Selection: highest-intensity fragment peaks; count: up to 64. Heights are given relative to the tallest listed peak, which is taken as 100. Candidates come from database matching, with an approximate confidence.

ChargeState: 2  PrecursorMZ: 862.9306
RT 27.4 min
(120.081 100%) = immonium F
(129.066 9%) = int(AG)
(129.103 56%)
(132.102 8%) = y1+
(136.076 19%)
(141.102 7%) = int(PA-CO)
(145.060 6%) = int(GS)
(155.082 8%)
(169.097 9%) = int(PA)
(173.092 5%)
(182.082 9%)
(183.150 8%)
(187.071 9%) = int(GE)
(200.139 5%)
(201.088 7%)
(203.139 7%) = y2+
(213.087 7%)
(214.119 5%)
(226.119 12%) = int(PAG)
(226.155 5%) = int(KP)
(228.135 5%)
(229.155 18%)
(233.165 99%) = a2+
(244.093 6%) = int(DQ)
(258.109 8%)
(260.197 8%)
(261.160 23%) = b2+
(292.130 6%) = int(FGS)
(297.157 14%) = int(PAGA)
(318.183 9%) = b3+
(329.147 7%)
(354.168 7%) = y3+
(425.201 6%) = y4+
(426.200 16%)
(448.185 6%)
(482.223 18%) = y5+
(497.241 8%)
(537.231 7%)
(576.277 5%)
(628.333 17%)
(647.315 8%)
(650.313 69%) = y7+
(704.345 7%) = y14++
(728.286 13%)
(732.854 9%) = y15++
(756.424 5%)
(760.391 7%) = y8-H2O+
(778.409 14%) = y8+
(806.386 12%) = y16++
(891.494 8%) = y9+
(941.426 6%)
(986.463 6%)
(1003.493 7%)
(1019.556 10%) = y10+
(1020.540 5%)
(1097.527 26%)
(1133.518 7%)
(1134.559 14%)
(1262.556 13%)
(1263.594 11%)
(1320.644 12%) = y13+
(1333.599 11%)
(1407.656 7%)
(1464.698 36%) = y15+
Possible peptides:
* LFGSGEDQLKPAGAEAL with a sodium ion in place of a proton (+21.982 Da); the site is not settled [good, 90%]
From protein: Putative Outer membrane protein, OmpA/MotB family (NITMOv2_0198, A0A0K2G6R5)
Residues: 307-323
Measured neutral mass: 1723.847 Da

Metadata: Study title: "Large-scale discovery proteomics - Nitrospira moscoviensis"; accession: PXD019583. This one is from Nitrospira moscoviensis. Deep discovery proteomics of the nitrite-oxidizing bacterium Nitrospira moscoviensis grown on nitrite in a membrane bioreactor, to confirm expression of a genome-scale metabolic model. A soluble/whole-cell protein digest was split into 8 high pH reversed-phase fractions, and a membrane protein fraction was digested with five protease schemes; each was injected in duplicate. Protease: chymotrypsin. The mass spectrometer used for acquisition was Q Exactive.